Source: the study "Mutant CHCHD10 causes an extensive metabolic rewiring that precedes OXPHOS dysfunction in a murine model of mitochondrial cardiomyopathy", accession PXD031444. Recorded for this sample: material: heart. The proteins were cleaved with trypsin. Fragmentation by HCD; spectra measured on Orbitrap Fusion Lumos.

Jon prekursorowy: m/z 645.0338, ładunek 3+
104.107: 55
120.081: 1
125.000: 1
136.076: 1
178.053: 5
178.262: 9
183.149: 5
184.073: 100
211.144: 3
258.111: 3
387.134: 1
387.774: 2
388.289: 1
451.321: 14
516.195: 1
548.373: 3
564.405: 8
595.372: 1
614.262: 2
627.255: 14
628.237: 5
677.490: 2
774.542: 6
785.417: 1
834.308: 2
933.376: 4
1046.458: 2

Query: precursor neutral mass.
It comes to 1932.080 Da, via (m/z − 1.00728) × 3.

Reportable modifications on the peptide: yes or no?
Yes, specifically carbamidomethylation on C6 and a TMTpro tag on K14.

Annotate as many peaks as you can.
immonium F	120.08
y4^2	387.77
y1	451.32
y2	564.41
y3	677.49
y4	774.54
b7	834.31
b8	933.38
b9	1046.46

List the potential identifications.
FGDPEC(cam)QVILPLLK(tmtpro), probability 0.99

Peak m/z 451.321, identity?
For m/z 451.321, the assignment is y1: the last residue (K), charge 1+.

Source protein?
Trifunctional purine biosynthetic protein adenosine-3 (Gart, Q64737), residues 293 to 306.

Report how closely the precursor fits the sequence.
Calculated m/z: 645.0311; error: +4.2 ppm.

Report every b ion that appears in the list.
b7, b8 and b9.